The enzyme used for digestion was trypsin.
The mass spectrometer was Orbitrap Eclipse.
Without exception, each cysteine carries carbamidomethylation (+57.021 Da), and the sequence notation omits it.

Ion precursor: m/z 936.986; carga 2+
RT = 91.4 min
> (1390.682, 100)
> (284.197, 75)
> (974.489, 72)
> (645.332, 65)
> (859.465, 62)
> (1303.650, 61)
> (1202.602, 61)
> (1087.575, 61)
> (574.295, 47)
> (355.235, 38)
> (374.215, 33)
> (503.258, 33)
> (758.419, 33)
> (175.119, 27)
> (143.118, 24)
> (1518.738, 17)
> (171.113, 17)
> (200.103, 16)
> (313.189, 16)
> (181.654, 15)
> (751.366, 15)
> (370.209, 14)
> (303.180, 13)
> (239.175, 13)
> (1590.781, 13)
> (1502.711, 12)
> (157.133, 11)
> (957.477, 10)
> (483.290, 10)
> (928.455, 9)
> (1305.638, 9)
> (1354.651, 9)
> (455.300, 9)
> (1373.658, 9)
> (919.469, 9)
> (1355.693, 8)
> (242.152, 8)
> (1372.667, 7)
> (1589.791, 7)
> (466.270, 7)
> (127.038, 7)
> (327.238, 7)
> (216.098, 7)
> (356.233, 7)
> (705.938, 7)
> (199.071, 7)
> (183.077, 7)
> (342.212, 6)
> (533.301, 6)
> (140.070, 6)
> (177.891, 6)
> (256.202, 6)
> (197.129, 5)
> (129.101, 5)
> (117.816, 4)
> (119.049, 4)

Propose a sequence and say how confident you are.
GLIAQSTDLDTLAAEAQR (high)

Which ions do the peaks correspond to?
175.119 [y1], 303.180 [y2], 374.215 [y3], 503.258 [y4], 574.295 [y5], 645.332 [y6], 758.419 [y7], 859.465 [y8], 974.489 [y9], 1087.575 [y10], 1202.602 [y11], 1303.650 [y12], 1390.682 [y13], 1518.738 [y14], 1589.791 [y15], 171.113 [b2], 284.197 [b3], 355.235 [b4], 483.290 [b5], 1372.667 [y13-H2O], 1373.658 [y13-NH3], 751.366 [y14-NH3++], 466.270 [b5-NH3], 143.118 [a2], 256.202 [a3], 327.238 [a4], 455.300 [a5], 200.103 [int. AQ], 216.098 [int. QS], 313.189 [int. IAQ], 1590.781 [y15 iso1]

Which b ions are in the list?
b2, b3, b4 and b5.

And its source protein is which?
Tyrosine--tRNA ligase (tyrS, P9WFT1), residues 13 to 30.

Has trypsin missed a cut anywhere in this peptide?
No.

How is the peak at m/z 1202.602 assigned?
m/z 1202.602: y11, the last 11 residues (DLDTLAAEAQR), charge 1+.